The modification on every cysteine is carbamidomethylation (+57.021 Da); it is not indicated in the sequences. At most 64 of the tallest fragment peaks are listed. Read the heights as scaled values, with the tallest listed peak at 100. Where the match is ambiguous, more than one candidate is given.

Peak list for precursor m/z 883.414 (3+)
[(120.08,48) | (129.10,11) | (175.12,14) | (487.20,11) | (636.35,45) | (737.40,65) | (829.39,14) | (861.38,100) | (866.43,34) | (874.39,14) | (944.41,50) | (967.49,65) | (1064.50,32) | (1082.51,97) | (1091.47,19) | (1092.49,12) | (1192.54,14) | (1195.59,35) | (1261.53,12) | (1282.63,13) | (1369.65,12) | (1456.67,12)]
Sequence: AYDHAGTIDFTSSSLDTETGTFGVR
Estimated confidence: 99%
Formula: C114H170N30O43; Calculated monoisotopic mass: 2647.2038 Da; Matched intensity: 81%; Organism: Brucella abortus; Observed mass: 2647.220 Da; Order not fixed by the main ion series: A1-H4, A5-I8, G20-V24
Fragment annotation:
120.08: immonium F
175.12: y1
487.20: b4
636.35: y6
737.40: y7
829.39: b8
866.43: y8
944.41: b9
967.49: y9
1064.50: y10-H2O
1082.51: y10
1091.47: b10
1192.54: b11
1195.59: y11
1261.53: b12-H2O
1282.63: y12
1369.65: y13
1456.67: y14

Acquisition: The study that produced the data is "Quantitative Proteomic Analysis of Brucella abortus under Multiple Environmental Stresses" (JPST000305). The sample was obtained from Brucella abortus. Experimental condition: strain: 104-M; material: cells. Digested with trypsin. The measurements were made on Q Exactive.